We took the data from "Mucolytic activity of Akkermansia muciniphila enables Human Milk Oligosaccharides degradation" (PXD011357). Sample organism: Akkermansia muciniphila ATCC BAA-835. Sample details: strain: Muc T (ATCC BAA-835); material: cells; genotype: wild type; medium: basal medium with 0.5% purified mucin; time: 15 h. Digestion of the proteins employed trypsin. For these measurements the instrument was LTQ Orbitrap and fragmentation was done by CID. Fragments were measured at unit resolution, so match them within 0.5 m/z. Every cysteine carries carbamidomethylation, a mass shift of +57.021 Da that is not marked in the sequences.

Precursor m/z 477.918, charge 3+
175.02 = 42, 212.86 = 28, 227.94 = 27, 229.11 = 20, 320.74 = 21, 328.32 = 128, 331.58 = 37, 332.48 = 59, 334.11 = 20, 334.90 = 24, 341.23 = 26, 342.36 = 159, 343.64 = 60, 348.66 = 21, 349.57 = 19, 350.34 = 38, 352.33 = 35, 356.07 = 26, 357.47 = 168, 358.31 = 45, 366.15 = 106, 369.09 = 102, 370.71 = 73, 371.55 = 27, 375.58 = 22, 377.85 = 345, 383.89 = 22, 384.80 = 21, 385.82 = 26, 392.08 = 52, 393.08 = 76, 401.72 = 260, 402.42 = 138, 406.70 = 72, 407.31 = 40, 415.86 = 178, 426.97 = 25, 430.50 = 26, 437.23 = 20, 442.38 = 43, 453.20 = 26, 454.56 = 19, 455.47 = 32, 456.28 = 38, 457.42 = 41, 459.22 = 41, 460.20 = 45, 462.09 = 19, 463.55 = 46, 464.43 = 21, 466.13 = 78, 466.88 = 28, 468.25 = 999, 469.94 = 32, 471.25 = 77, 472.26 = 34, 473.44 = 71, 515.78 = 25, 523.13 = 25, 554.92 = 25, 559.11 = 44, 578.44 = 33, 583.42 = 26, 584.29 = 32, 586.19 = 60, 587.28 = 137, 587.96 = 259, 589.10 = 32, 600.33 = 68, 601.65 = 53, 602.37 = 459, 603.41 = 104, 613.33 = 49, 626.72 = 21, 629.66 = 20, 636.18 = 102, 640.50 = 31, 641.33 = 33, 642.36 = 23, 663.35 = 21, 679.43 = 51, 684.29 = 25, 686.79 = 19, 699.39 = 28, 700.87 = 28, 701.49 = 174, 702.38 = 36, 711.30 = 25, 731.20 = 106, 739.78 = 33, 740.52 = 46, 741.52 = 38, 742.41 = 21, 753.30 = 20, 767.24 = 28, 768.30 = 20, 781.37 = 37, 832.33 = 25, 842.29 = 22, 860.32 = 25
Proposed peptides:
  RAKDEMVEANLR, almost certain
Chemical formula: C58H102N20O20S
Theoretical neutral mass: 1430.7300 Da
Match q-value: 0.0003
Measured neutral mass: 1430.732 Da
Fragment annotation: a3 328.32 | y6-H2O 2+ 342.36 | b6-H2O 2+ 357.47 | b6 2+ 366.15 | y3 or y10 3+ 402.42 | b7 2+ 415.86 | b5 600.33 | y5 602.37 | y5 isotope 603.41 | y6 701.49 | y6 isotope 702.38 | b6 731.20